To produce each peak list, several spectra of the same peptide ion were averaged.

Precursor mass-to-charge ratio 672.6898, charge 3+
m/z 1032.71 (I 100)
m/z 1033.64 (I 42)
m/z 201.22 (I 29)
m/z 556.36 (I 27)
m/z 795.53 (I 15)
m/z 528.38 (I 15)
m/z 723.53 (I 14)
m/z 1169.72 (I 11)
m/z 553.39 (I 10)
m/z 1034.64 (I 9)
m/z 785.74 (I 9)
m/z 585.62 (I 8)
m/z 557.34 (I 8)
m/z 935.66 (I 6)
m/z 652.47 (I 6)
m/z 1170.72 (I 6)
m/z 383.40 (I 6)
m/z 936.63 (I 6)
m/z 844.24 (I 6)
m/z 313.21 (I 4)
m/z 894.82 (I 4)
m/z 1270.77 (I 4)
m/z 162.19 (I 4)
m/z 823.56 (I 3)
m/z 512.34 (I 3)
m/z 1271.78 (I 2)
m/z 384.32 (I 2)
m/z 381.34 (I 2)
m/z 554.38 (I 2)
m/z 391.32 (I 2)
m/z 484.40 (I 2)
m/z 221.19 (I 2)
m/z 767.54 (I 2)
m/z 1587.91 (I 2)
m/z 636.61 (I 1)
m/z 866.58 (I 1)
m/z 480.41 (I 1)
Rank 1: EVTVPGYTHPLVAVGTGYR, probability 99%
Chemical formula: C92H142N24O27 | Calculated mass: 2015.0476 Da | Backbone bonds with an ion: 10 of 18
Explained peaks: a2 at 201.22, b3-NH3 at 313.21, y5 at 553.39, y5 13C at 554.38, y11++ at 585.62, y6 at 652.47, y7 at 723.53, y15-H2O++ at 785.74, y16++ at 844.24, y17++ at 894.82, y9 at 935.66, y10 at 1032.71, y10 13C at 1033.64, y11 at 1169.72, y11 13C at 1170.72, y12 at 1270.77, y12 13C at 1271.78, y15 at 1587.91

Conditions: Species: Zea mays. The fragmentation method was HCD. Fragment tolerance: 0.5 m/z.